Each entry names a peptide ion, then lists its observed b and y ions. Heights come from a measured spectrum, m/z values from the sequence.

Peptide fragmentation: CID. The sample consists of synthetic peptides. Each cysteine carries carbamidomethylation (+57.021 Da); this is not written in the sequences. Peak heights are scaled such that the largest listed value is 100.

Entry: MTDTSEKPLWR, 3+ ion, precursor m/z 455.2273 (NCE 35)
616.82 ... 100% y10++
566.29 ... 60% y9++
449.17 ... 15% b4+
508.78 ... 10% y8++
445.70 ... 7% b8++
571.34 ... 5% y4+
233.10 ... 5% b2+
286.17 ... 3% y4++
595.28 ... 3% b10++
348.12 ... 1% b3+
361.20 ... 1% y2+
699.43 ... 1% y5+
665.24 ... 1% b6+
474.28 ... 1% y3+
350.22 ... 1% y5++
397.17 ... 1% b7++
414.74 ... 1% y6++
175.12 ... 1% y1+
793.34 ... 1% b7+
536.20 ... 1% b5+
458.26 ... 1% y7++
502.24 ... 1% b9++
181.10 ... 1% y2++
828.47 ... 1% y6+
915.50 ... 1% y7+
1003.48 ... 1% b9+

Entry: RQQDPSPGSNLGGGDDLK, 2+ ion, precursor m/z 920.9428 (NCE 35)
528.25 ... 100% b4+
1313.63 ... 97% y14+
1581.69 ... 21% b16+
1129.55 ... 13% y12+
712.34 ... 12% b6+
1180.57 ... 7% b11+
1466.66 ... 7% b15+
661.32 ... 6% y7+
888.44 ... 4% y9+
847.89 ... 4% b17++
1237.59 ... 4% b12+
1067.49 ... 3% b10+
774.40 ... 3% y8+
413.23 ... 3% b3+
375.22 ... 3% y3+
866.41 ... 2% b8+
791.35 ... 2% b16++
1694.77 ... 2% b17+
1294.61 ... 2% b13+
953.44 ... 2% b9+
1216.58 ... 2% y13+
604.29 ... 2% y6+
547.27 ... 1% y5+
975.47 ... 1% y10+
285.17 ... 1% b2+
260.20 ... 1% y2+
1032.50 ... 1% y11+
1428.66 ... 1% y15+
1351.63 ... 1% b14+
625.31 ... 1% b5+
676.32 ... 1% b14++
809.39 ... 1% b7+
490.25 ... 1% y4+
590.79 ... 1% b11++
565.28 ... 1% y12++
534.25 ... 1% b10++
619.30 ... 1% b12++
488.24 ... 1% y10++
477.23 ... 1% b9++
1684.78 ... 1% y17+
1556.72 ... 1% y16+
778.86 ... 1% y16++
657.32 ... 1% y14++

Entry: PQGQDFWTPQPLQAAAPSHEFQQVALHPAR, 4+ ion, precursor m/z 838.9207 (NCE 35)
798.42 ... 100% y22+++
915.47 ... 54% y17++
808.92 ... 53% y14++
879.96 ... 36% y16++
960.42 ... 30% b8+
1085.87 ... 27% y29+++
1185.53 ... 27% b10+
859.37 ... 18% b7+
526.23 ... 10% b5+
1167.55 ... 9% b21++
664.39 ... 9% y6+
760.39 ... 8% y13++
480.27 ... 8% y4+
673.29 ... 8% b6+
1036.51 ... 6% b28+++
593.35 ... 6% y5+
766.07 ... 6% y21+++
763.46 ... 6% y7+
844.44 ... 6% y15++
894.13 ... 5% y24+++
343.21 ... 5% y3+
1247.65 ... 5% y23++
1036.05 ... 5% y19++
411.20 ... 4% b4+
653.34 ... 4% y18+++
539.61 ... 3% y14+++
891.52 ... 3% y8+
1395.67 ... 3% b12+
610.65 ... 3% y17+++
1295.61 ... 2% b23++
1295.69 ... 2% y11+
1043.19 ... 2% y28+++
1166.64 ... 2% y10+
716.88 ... 2% y12++
1019.57 ... 2% y9+
510.29 ... 2% y9++
586.97 ... 2% y16+++
648.35 ... 1% y11++
1340.69 ... 1% y24++
1060.19 ... 1% b29+++
1057.47 ... 1% b9+
446.26 ... 1% y8++
1231.58 ... 1% b22++
1094.02 ... 1% b20++
332.70 ... 1% y6++
1029.49 ... 1% b19++
283.14 ... 1% b3+
1437.20 ... 1% b26++
507.26 ... 1% y13+++
1616.83 ... 1% y14+
1282.59 ... 1% b11+
1594.76 ... 1% b14+
1519.78 ... 1% y13+
382.23 ... 1% y7++
297.18 ... 1% y5++
1736.84 ... 1% b16+
297.84 ... 1% y8+++
1505.73 ... 1% b27++
1665.80 ... 1% b15+
246.16 ... 1% y2+
1432.74 ... 1% y12+
389.55 ... 1% y10+++
255.16 ... 1% y7+++

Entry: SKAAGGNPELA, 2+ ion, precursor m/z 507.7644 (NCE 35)
463.24 ... 100% b10++
472.25 ... 22% b6+
812.39 ... 11% b9+
429.23 ... 10% y4+
586.29 ... 5% b7+
406.70 ... 5% b9++
203.14 ... 4% y2+
415.23 ... 4% b5+
657.32 ... 4% y7+
799.39 ... 2% y9+
358.21 ... 2% b4+
925.47 ... 1% b10+
342.18 ... 1% b8++
543.28 ... 1% y5+
293.65 ... 1% b7++
728.36 ... 1% y8+
683.35 ... 1% b8+
600.30 ... 1% y6+
287.17 ... 1% b3+
216.13 ... 1% b2+
332.18 ... 1% y3+
208.12 ... 1% b5++

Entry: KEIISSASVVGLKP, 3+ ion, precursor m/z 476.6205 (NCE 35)
656.90 ... 100% b13++
592.85 ... 9% b12++
1184.69 ... 8% b12+
507.80 ... 8% b10++
414.27 ... 7% y4+
458.26 ... 6% b9++
513.34 ... 5% y5+
244.17 ... 4% y2+
536.31 ... 2% b11++
371.23 ... 2% b3+
915.51 ... 2% b9+
484.31 ... 1% b4+
1014.58 ... 1% b10+
729.41 ... 1% b7+
357.25 ... 1% y3+
1071.60 ... 1% b11+
408.73 ... 1% b8++
365.21 ... 1% b7++
257.17 ... 1% y5++
816.45 ... 1% b8+
571.34 ... 1% b5+
350.22 ... 1% y7++
699.44 ... 1% y7+
612.41 ... 1% y6+
429.26 ... 1% y9++
385.74 ... 1% y8++
329.69 ... 1% b6++
650.38 ... 1% y13++
258.14 ... 1% b2+
944.54 ... 1% y10+
770.48 ... 1% y8+
1057.63 ... 1% y11+
286.18 ... 1% b5++
529.32 ... 1% y11++
186.12 ... 1% b3++
179.13 ... 1% y3++